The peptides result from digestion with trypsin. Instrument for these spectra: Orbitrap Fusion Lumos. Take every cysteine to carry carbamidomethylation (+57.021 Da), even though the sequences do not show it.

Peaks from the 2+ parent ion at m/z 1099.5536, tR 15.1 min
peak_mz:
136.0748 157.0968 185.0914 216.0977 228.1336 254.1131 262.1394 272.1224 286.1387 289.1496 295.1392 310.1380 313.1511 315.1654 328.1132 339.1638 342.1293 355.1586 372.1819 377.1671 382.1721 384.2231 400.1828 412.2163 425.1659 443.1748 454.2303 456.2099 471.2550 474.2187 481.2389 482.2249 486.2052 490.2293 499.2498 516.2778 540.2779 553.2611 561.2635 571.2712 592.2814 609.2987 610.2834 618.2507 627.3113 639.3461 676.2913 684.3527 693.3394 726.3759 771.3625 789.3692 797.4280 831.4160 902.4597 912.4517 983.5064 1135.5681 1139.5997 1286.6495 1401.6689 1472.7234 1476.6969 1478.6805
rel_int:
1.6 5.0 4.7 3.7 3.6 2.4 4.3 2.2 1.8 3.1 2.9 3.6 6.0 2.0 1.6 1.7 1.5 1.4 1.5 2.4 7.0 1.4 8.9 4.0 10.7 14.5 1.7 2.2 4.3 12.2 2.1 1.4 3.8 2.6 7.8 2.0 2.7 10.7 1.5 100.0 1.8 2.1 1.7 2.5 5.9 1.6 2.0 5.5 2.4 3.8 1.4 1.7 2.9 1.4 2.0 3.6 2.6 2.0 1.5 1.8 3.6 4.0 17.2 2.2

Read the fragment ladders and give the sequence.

Neutral precursor mass: 2197.093 Da, from m/z 1099.5536 at charge 2+.

We read the y series from the C-terminus, starting from water plus a proton (19.018):
y2 262.1394: +243.1216 = a mass that would fit D + K, or R + S
y3 377.1671: +115.0277 = D
y4 474.2187: +97.0516 = P
y5 571.2712: +97.0525 = P
y6 684.3527: +113.0815 = L/I
y? 983.5064: +299.1537 = a mass that would fit L/I + W
y? 1139.5997: +156.0933 = a mass that would fit R, or G + V
y? 1472.7234: +333.1237 = a mass that would fit M(+15.99) + W
Step from the last y ion to MH+: 725.38 = a gap that this step does not resolve

The b series goes from the N-terminus, and its starting value is a proton (1.007):
b2 185.0914: +184.0841 = a mass that would fit P + S
b3 272.1224: +87.0310 = S
b4 400.1828: +128.0604 = Q
b5 499.2498: +99.0670 = V
b6 627.3113: +128.0615 = Q
b7 726.3759: +99.0646 = V
b8 797.4280: +71.0521 = A
b9 912.4517: +115.0237 = D
b? 1286.6495: +374.1978 = a gap that this step does not resolve
b? 1401.6689: +115.0194 = D

The complement of y 1139.5997 lies 147.06 from b 912.4517: F
The complement of y 983.5064 lies 71.05 from b 1286.6495: A
The complement of y 684.3527 lies 113.09 from b 1401.6689: L/I

Putting the steps together: (184.0841 Da)SQVQVADF(156.0933 Da)ADLLPPD(243.1216 Da). This is not a full sequence. Any L could be I.

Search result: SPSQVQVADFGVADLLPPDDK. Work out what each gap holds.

Gap 184.0841 -> SP (184.085)
Gap 156.0933 -> GV (156.090)
Gap 243.1216 -> DK (243.122)
Its calculated mass is 2197.090 Da, and the precursor gives 2197.093.

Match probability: 99%
Peak identities:
a2+: 157.0968
b2+: 185.0914
SQ internal: 216.0977
QV internal: 228.1336
b3-H2O+: 254.1131
y2+: 262.1394
b3+: 272.1224
VAD internal: 286.1387
PSQ-H2O internal: 295.1392
PPD internal: 310.1380
PSQ internal: 313.1511
SQV internal: 315.1654
PDD internal: 328.1132
y3+: 377.1671
b4-H2O+: 382.1721
b4+: 400.1828
PSQV internal: 412.2163
PPDD internal: 425.1659
y4-H2O+: 456.2099
a5+: 471.2550
y4+: 474.2187
b5-H2O+: 481.2389
b5-NH3+: 482.2249
b5+: 499.2498
PSQVQ internal: 540.2779
y5-H2O+: 553.2611
y5+: 571.2712
b6-H2O+: 609.2987
b6-NH3+: 610.2834
b6+: 627.3113
PSQVQV internal: 639.3461
y6+: 684.3527
b7+: 726.3759
b8+: 797.4280
b9+: 912.4517
y9+: 983.5064
y11+: 1139.5997
b13+: 1286.6495
b14+: 1401.6689
y14+: 1472.7234